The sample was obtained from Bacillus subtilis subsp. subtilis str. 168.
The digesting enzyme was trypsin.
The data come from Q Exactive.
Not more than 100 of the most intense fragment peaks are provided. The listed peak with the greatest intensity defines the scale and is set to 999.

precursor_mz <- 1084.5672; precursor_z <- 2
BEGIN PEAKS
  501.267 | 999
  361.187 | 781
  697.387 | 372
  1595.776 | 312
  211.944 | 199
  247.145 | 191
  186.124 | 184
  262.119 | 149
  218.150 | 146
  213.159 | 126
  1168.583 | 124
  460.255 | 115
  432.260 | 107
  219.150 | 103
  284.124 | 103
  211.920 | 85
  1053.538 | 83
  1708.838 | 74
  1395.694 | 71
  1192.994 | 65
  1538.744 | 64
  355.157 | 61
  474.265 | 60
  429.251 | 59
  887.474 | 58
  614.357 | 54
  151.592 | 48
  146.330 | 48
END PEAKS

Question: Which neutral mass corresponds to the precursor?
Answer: 2167.120 Da, i.e. (m/z − 1.00728) × 2.

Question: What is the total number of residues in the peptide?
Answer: 20 amino acid residues.

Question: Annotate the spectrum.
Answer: 218.150 is y2, 501.267 is y5, 697.387 is y7, 1053.538 is y10, 1168.583 is y11, 1395.694 is y13, 1538.744 is y14, 1595.776 is y15, 247.145 is b2, 361.187 is b3, 460.255 is b4, 887.474 is b8, 219.150 is a2, 432.260 is a4, 213.159 is int(VL), 262.119 is int(FN), 284.124 is int(PAD)

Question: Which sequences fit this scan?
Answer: VFNVLGE[Methyl]NIDLNEPVPADAK (fairly confident)

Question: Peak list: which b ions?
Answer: b2, b3, b4 and b8.

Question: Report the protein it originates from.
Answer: ATP synthase subunit beta (atpD, P37809), residues 95 to 114.

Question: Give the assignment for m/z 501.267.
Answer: The peak at m/z 501.267 comes from y5, that is, the last 5 residues (PADAK), charge 1+.